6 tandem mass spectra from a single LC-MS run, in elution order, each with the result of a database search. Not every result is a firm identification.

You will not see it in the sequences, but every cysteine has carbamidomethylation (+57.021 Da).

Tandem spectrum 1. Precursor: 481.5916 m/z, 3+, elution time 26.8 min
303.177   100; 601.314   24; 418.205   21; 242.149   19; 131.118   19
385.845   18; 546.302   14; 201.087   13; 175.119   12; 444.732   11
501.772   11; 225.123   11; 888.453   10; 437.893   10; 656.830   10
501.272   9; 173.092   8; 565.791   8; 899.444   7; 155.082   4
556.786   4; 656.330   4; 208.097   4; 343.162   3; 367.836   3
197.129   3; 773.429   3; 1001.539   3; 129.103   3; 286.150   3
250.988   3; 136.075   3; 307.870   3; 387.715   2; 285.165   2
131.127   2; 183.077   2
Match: LQAEIDNIKN(+0.98)QR (98%)
Bond coverage: 9 of 11
Neutral mass: 1441.753 Da
Matched peaks: 173.092 -> int. AE-CO, 175.119 -> y1+, 183.077 -> int. AE-H2O, 201.087 -> int. AE, 225.123 -> b2-NH3+, 242.149 -> b2+, 285.165 -> y2-H2O+, 286.150 -> y2-NH3+, 303.177 -> y2+, 343.162 -> int. IDN, 418.205 -> y3+, 444.732 -> y7++, 501.272 -> y8++, 501.772 -> y8++ 13C, 546.302 -> y4+, 556.786 -> y9-H2O++, 565.791 -> y9++, 601.314 -> y10++, 656.330 -> y11-H2O++, 656.830 -> y11-NH3++, 773.429 -> y6+, 888.453 -> y7+, 1001.539 -> y8+

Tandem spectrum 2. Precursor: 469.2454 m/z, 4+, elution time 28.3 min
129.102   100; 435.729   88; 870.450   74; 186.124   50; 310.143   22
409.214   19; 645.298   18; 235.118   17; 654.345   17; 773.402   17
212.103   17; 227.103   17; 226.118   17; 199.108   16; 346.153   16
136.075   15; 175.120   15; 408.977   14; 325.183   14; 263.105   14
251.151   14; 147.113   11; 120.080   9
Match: HPELADKNVPNLHVM(+31.99)K (40%); or none of these (60%)
Neutral mass: 1872.952 Da
Matched peaks: 129.102 -> y1-H2O+, 147.113 -> y1+, 199.108 -> int. PE-CO, 212.103 -> int. PN, 227.103 -> int. PE, 235.118 -> b2+, 251.151 -> int. LH, 263.105 -> int. VM(+31.99), 310.143 -> y2+, 346.153 -> b3-H2O+, 409.214 -> y3+, 435.729 -> y7++, 645.298 -> b6-H2O+, 654.345 -> int. PELADK, 773.402 -> y6+, 870.450 -> y7+

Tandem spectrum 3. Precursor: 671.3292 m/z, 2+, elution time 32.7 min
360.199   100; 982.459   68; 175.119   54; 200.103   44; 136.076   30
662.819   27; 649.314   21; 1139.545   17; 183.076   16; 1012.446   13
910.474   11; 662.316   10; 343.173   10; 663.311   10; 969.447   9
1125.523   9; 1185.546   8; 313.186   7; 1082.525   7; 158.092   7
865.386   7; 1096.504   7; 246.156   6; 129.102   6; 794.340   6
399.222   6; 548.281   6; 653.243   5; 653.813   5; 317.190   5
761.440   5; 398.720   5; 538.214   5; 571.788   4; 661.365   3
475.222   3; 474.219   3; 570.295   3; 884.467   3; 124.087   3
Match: AQIFANTVDNAR, carrying a sodium ion in place of a proton (+21.982 Da) at an undetermined site (40%); or none of these (60%)
Neutral mass: 1340.644 Da
Matched peaks: 158.092 -> y1-NH3+, 175.119 -> y1+, 183.076 -> b2-NH3+, 200.103 -> b2+, 246.156 -> y2+, 313.186 -> b3+, 343.173 -> y3-NH3+, 360.199 -> y3+, 571.788 -> y10++, 662.819 -> parent-NH3++, 794.340 -> y7-NH3+, 865.386 -> y8-NH3+, 982.459 -> b9+, 1012.446 -> y9-NH3+, 1096.504 -> b10+, 1125.523 -> y10-NH3+

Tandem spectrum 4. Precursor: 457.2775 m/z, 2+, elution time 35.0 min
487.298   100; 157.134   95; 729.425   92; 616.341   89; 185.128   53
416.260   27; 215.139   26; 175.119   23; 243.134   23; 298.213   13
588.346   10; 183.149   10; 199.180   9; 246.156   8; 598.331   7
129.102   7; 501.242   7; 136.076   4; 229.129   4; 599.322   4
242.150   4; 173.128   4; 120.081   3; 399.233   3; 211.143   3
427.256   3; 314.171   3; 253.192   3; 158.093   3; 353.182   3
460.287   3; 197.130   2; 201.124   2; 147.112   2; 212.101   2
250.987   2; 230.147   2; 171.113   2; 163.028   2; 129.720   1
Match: ALLEAGLAR (99%)
Bond coverage: 6 of 8
Neutral mass: 912.540 Da
Matched peaks: 157.134 -> a2+, 158.093 -> y1-NH3+, 171.113 -> int. GL, 175.119 -> y1+, 185.128 -> b2+, 215.139 -> int. LE-CO, 229.129 -> y2-NH3+, 242.150 -> int. AGL, 243.134 -> int. LE, 246.156 -> y2+, 298.213 -> b3+, 314.171 -> int. LEA, 399.233 -> y4-NH3+, 416.260 -> y4+, 427.256 -> b4+, 487.298 -> y5+, 598.331 -> y6-H2O+, 616.341 -> y6+, 729.425 -> y7+

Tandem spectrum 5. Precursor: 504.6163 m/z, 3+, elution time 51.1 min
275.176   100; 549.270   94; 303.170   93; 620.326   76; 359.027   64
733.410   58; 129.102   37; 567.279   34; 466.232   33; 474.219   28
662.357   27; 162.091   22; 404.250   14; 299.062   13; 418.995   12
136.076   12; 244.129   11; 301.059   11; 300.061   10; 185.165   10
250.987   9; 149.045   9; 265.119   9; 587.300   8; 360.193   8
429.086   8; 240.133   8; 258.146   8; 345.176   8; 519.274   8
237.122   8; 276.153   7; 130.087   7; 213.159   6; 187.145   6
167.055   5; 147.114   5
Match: (+26.02)-YLYTLVITDKEK (90%)
Bond coverage: 9 of 11
Neutral mass: 1510.827 Da
Matched peaks: 129.102 -> y1-H2O+, 130.087 -> y1-NH3+, 136.076 -> immonium Y, 147.114 -> y1+, 162.091 -> a1+, 185.165 -> int. LV-CO, 213.159 -> int. LV, 237.122 -> int. YT-CO, 244.129 -> int. DK, 258.146 -> y2-H2O+, 265.119 -> int. YT, 275.176 -> a2+, 276.153 -> y2+, 303.170 -> b2+, 345.176 -> int. TDK, 404.250 -> y3+, 466.232 -> b3+, 474.219 -> int. TDKE, 519.274 -> y4+, 549.270 -> b4-H2O+, 567.279 -> b4+, 620.326 -> y5+, 662.357 -> b5-H2O+, 733.410 -> y6+

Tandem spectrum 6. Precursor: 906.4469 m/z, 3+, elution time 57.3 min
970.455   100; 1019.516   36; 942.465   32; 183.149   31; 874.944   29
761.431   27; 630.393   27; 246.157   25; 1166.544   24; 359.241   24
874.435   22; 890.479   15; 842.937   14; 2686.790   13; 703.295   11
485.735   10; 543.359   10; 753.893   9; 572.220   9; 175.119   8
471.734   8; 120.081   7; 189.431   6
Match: TDTGRGN(+0.98)GPLPLGGSGLM(+15.99)EEMSALLAR (90%)
Bond coverage: 11 of 26
Neutral mass: 2716.319 Da
Matched peaks: 175.119 -> y1+, 246.157 -> y2+, 359.241 -> y3+, 485.735 -> b10++, 543.359 -> y5+, 630.393 -> y6+, 703.295 -> b7+, 761.431 -> y7+, 874.435 -> y17++, 874.944 -> y17++ 13C, 890.479 -> y8+, 942.465 -> a10+, 970.455 -> b10+, 1019.516 -> y9+, 1166.544 -> y10+

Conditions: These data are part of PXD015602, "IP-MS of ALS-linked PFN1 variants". Material from Homo sapiens was analysed. Immunoprecipitation-mass spectrometry screen comparing protein interactors of wild-type profilin-1 (PFN1) with ALS-associated PFN1 variants (C71G, M114T, G118V) in human cells. Each variant and wild type, together with a tag-only control, was run in three independent experiments. Proteolytic enzyme: trypsin. Instrument: Q Exactive; fragmentation: HCD.